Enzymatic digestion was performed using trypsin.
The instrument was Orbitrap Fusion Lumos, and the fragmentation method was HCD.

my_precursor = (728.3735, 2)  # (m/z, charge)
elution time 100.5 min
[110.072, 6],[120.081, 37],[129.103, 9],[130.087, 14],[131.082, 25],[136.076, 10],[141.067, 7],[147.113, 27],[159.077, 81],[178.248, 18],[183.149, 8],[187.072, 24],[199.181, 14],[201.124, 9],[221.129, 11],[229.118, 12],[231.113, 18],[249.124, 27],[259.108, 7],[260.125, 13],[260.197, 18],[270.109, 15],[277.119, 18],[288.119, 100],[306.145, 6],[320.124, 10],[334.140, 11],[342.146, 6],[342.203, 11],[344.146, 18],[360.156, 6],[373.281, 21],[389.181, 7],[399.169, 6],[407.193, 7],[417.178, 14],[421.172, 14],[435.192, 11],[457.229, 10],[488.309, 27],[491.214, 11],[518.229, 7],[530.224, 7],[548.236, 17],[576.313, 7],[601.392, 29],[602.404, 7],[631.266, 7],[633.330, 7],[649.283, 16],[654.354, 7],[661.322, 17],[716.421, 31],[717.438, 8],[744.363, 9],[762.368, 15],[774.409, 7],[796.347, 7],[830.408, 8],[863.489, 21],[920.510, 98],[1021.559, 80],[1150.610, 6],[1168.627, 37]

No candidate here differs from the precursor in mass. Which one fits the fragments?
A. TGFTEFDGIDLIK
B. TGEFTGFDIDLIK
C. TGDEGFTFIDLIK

TGEFTGFDIDLIK, option B.

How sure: near certain
Fragment matches:
ion	m/z
y1	147.113
y2	260.197
y3	373.281
y4	488.309
y5	601.392
y6	716.421
y7	863.489
y8	920.510
y9	1021.559
y10	1168.627
b2	159.077
b3	288.119
b4	435.192
y1-H2O	129.103
y1-NH3	130.087
y10-H2O	1150.610
b2-H2O	141.067
b3-H2O	270.109
b4-H2O	417.178
b5-H2O	518.229
a2	131.082
a3	260.125
a4	407.193
int. GE	187.072
int. DI-CO	201.124
int. FT-CO	221.129
int. DI	229.118
int. FT-H2O	231.113
int. FT	249.124
int. EF-H2O	259.108
int. EF	277.119
int. FTG	306.145
int. GFD	320.124
int. GEF	334.140
int. IDL	342.203
int. DID	344.146
int. TGFD	421.172
int. DIDL	457.229
int. FDID	491.214
immonium F	120.081